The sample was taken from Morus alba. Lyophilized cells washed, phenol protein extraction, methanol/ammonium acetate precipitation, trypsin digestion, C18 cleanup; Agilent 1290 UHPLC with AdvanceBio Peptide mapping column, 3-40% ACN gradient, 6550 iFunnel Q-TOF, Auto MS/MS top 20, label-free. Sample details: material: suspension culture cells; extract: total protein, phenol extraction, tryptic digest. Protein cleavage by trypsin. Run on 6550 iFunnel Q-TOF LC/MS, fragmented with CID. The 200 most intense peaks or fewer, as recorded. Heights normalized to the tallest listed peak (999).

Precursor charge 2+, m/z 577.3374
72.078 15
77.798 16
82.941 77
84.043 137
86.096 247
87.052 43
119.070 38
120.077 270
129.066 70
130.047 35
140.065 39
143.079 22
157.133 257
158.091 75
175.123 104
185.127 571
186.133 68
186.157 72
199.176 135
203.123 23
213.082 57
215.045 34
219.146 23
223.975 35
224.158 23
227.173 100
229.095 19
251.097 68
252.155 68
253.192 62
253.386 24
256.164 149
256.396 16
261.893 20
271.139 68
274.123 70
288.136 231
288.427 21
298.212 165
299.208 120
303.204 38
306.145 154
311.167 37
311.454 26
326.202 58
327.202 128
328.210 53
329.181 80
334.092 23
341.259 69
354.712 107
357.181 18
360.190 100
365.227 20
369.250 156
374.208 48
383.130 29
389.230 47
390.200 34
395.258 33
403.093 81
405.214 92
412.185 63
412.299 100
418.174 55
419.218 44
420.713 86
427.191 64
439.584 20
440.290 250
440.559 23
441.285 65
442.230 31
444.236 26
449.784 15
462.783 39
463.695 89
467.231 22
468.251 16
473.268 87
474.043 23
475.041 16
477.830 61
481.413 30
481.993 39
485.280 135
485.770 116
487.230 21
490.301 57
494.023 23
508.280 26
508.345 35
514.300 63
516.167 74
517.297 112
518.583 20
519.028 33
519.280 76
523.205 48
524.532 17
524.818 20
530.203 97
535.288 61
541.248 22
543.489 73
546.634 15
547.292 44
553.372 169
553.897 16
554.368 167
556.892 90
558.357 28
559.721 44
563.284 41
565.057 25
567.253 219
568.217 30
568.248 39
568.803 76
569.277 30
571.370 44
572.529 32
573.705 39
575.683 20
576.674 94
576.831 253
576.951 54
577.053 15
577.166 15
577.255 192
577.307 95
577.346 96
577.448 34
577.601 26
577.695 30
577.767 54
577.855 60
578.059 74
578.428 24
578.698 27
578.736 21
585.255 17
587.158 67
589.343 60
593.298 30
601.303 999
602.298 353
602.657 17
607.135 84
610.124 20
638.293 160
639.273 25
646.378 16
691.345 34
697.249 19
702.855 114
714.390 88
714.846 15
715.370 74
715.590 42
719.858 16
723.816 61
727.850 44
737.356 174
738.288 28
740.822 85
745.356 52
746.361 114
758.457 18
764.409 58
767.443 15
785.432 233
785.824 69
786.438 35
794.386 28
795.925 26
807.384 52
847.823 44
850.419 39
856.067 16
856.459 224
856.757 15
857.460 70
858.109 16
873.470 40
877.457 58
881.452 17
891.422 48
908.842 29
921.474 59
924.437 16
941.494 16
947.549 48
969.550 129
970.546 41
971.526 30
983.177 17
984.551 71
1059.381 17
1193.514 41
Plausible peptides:
#1 AILAAIPNSQR - very strong, 99%
Elemental formula: C50H88N16O15; Calculated mass: 1152.6615 Da; Mass error: -1.1 ppm; Intensity explained: 30%; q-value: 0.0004; Precursor neutral mass: 1152.660 Da; Residues whose order the peaks leave open: A1-I2, P7-R11
Annotation: 84.043 (Imm-Q-NH3) | 86.096 (Imm-L/I) | 157.133 (a2) | 158.091 (y1-NH3) | 185.127 (b2) | 186.133 (b2 isotope) | 256.164 (internal LAA) | 298.212 (b3) | 369.250 (b4) | 427.191 (internal PNSQ) | 440.290 (b5) | 485.280 (y9++) | 487.230 (y4-NH3) | 553.372 (b6) | 601.303 (y5) | 714.390 (y6) | 785.432 (y7) | 786.438 (y7 isotope) | 856.459 (y8) | 857.460 (y8 isotope) | 969.550 (y9) | 970.546 (y9 isotope)
Likely interfering peptide: GTFIVAGGYDR, charge 2, m/z 578.30; its peaks: 306.145 (b3) | 567.253 (y5) | 638.293 (y6) | 737.356 (y7)